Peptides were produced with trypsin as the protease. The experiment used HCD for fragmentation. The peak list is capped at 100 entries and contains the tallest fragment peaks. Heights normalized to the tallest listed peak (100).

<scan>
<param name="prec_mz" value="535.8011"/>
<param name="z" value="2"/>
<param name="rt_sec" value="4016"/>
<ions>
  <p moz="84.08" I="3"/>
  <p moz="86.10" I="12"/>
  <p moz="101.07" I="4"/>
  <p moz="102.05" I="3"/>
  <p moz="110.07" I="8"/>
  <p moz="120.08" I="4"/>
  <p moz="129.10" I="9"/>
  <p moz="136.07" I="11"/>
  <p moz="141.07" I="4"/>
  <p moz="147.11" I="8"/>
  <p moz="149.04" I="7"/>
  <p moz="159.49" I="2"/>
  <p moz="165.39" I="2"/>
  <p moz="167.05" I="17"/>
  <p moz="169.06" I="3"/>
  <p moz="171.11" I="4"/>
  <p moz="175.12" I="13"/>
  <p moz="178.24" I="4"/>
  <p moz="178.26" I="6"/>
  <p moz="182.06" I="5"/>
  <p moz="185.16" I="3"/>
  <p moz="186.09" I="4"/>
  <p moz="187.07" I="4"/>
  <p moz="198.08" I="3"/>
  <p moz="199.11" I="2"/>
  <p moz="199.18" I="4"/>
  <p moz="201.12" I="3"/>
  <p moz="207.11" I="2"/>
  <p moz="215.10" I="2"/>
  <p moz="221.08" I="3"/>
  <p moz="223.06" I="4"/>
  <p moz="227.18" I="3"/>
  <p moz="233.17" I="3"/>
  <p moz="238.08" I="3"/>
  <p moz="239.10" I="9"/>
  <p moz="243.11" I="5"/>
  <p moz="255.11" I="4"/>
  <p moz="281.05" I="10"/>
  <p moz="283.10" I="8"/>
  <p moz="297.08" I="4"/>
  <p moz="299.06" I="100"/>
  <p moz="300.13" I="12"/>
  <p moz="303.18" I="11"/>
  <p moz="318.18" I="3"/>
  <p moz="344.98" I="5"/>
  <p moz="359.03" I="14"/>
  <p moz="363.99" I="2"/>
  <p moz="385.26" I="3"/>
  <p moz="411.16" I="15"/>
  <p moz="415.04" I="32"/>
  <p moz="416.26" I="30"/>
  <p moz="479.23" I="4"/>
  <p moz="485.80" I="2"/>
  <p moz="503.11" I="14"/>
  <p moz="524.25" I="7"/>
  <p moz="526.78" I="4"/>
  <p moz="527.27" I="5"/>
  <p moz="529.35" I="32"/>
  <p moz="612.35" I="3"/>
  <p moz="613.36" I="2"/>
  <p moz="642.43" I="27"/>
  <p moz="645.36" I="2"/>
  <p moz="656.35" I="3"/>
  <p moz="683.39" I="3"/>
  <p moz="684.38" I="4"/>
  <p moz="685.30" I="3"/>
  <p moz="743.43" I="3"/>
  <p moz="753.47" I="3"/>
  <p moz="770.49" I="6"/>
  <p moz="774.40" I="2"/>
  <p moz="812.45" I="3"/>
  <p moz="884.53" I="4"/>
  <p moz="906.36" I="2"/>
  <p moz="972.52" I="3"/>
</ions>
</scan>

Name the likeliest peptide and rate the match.
* EGGGQIILQR (0.99)

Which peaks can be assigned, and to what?
y1	175.12
y2	303.18
y3	416.26
y4	529.35
y5	642.43
y6	770.49
y8	884.53
b2	187.07
y6-NH3	753.47
b2-H2O	169.06
b4-H2O	283.10
b5-H2O	411.16
b6-H2O	524.25
a1	102.05
int. GGQ	243.11
int. GGGQ	300.13
imm(L/I)	86.10
imm(Q)	101.07